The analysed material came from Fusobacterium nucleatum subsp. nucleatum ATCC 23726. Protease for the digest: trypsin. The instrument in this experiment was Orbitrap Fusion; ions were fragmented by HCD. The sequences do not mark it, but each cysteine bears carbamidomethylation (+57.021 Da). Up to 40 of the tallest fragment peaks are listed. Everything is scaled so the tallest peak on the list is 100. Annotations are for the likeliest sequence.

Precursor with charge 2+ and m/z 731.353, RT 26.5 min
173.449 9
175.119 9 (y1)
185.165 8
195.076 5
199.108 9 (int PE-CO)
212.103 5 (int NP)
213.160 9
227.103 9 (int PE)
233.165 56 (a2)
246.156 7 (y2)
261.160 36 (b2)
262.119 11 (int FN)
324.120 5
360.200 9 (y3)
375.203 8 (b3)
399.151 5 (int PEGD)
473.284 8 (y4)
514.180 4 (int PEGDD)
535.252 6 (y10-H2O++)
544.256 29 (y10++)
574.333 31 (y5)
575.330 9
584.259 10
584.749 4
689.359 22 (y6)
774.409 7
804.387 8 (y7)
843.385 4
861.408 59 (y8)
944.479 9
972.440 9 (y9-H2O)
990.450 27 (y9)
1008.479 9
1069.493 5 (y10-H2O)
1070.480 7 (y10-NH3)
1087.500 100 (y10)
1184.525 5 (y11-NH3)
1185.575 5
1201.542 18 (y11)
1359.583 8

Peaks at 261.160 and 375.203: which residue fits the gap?
Spacing 114.043 -> asparagine (N), residue mass 114.043.

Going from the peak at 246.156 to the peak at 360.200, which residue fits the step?
The peaks are 114.044 apart, matching asparagine (N) with residue mass 114.043.

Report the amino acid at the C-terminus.
Arginine, written R.

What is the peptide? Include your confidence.
LFNPEGDDTLNAR
ID confidence: near certain, 99%

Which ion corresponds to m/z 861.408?
m/z 861.408, ion y8, the last 8 residues (GDDTLNAR), charge 1+.

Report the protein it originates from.
Ribonucleoside-diphosphate reductase subunit beta (nrdB, D5RET1), residues 10 to 22.

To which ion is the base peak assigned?
At m/z 1087.500 the ion is y10, which denotes the last 10 residues (PEGDDTLNAR), charge 1+.